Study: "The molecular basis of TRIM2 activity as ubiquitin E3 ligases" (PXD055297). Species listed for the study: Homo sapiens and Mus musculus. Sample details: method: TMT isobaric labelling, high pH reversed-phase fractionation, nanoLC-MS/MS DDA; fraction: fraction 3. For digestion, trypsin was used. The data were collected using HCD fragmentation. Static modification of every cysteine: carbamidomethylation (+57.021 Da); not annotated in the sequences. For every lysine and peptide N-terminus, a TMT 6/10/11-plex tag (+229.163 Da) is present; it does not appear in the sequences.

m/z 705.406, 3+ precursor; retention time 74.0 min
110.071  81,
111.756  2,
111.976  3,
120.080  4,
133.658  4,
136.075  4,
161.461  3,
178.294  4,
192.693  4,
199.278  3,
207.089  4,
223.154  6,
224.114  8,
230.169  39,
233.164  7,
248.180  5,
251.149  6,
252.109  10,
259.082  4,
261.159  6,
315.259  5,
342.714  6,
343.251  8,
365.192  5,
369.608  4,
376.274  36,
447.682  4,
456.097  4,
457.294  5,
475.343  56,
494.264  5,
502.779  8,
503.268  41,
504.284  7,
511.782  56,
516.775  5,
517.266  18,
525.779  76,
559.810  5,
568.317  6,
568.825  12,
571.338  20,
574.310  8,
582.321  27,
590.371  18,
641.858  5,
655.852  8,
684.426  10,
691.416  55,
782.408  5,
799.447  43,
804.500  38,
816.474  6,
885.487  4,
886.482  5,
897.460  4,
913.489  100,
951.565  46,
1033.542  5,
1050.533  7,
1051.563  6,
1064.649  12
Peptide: LNNIDNHLFITDVK [0.99]
Bond coverage: 13 of 13 | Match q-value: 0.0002 | Protein: Zinc finger protein 292 (Zfp292, Q9Z2U2) | Residues: 1674-1687
Identified fragments: immonium H at 110.071 | immonium F at 120.080 | int. HL-CO at 223.154 | int. NH-CO at 224.114 | cleaved tag at 230.169 | int. LF-CO at 233.164 | int. HL at 251.149 | int. NH at 252.109 | int. LF at 261.159 | a1 at 315.259 | b1 at 343.251 | int. NHL at 365.192 | y1 at 376.274 | b2 at 457.294 | y2 at 475.343 | b7-H2O++ at 516.775 | b7-NH3++ at 517.266 | b7++ at 525.779 | b3 at 571.338 | b8++ at 582.321 | y3 at 590.371 | b9++ at 655.852 | b4 at 684.426 | y4 at 691.416 | b5 at 799.447 | y5 at 804.500 | y13++ at 886.482 | b6 at 913.489 | y6 at 951.565 | y7 at 1064.649